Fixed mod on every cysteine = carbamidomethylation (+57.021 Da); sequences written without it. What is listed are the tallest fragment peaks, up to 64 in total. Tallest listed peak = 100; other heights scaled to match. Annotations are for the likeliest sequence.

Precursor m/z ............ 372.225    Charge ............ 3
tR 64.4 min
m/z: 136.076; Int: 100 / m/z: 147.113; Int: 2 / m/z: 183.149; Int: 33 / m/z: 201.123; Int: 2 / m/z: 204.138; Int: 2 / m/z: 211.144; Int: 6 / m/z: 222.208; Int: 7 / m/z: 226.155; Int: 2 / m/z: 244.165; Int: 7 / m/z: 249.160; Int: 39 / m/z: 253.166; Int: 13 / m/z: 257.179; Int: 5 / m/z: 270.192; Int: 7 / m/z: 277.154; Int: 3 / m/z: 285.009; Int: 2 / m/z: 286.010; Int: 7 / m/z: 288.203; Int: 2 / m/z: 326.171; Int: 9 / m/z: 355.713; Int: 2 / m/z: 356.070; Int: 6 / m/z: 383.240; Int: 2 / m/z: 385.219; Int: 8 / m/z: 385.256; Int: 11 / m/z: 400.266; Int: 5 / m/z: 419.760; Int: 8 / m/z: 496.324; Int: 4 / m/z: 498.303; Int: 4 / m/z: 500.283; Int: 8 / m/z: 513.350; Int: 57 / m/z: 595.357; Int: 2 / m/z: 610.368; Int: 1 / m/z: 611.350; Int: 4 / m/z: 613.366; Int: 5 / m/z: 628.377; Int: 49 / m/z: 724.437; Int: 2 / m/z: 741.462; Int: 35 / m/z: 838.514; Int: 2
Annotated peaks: 147.11 is y1 +K, 244.17 is y2 +P, 400.27 is y3 +R, 513.35 is y4 +L, 257.18 is y4^2, 628.38 is y5 +D, 741.46 is y6 +L, 838.51 is y7 +P, 419.76 is y7^2, 277.15 is b2 +YL, 226.16 is y2-H2O, 383.24 is y3-NH3, 496.32 is y4-NH3, 610.37 is y5-H2O, 611.35 is y5-NH3, 724.44 is y6-NH3, 249.16 is a2, 183.15 is internal-LP-CO, 211.14 is internal-LP, 270.19 is internal-LR, 326.17 is internal-PLD, 385.22 is internal-DLR, 498.30 is internal-LDLR, 595.36 is internal-PLDLR, 136.08 is imm(Y)
Top hit: YLPLDLRPK - firm, 99%
Formula: C53H87N13O13; Calculated mass: 1113.6546 Da; Explained intensity: 86%; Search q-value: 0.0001; Order not shown by the fragments: Y1-L2

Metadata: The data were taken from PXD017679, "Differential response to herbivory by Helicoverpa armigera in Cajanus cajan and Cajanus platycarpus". Taxonomy: Cajanus cajan. Experimental condition: material: leaf. The digesting enzyme was trypsin. The mass spectrometer was Q Exactive HF.